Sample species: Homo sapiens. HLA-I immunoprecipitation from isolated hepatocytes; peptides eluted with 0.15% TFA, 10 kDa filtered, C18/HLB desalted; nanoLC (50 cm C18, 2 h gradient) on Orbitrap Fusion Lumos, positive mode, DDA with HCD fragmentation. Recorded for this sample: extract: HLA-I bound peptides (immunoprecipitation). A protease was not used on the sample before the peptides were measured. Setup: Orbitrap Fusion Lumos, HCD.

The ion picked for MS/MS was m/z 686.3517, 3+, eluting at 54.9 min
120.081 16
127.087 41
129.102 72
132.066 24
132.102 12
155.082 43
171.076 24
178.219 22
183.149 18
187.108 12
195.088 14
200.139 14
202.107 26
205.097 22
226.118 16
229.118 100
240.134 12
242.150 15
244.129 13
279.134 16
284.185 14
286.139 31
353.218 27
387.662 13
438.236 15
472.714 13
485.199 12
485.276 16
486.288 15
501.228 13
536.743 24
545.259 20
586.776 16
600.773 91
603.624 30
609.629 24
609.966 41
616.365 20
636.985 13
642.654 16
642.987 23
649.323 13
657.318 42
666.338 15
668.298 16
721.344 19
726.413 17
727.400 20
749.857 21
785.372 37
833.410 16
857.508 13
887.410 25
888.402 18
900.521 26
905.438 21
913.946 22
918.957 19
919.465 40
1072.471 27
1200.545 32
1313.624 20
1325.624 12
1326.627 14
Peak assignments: 132.10 y1 | 616.37 y6 | 857.51 y8 | 387.66 b6^2+ | 472.71 b8^2+ | 501.23 b9^2+ | 1072.47 b10 | 536.74 b10^2+ | 1200.55 b11 | 600.77 b11^2+ | 1313.62 b12 | 657.32 b12^2+ | 721.34 b13^2+ | 749.86 b14^2+ | 785.37 b15^2+ | 913.95 b17^2+ | 726.41 y7-18 | 727.40 y7-17 | 905.44 b17-17^2+
Top hit: SDDHYRVAGAQIQGAKEVL (confidence 99%)
PTMs: none
Calculated monoisotopic mass: 2056.0338 Da
Protein match: NAD(P) transhydrogenase, mitochondrial (NNT, Q13423)
Protein positions: 102-120
Neutral mass: 2056.033 Da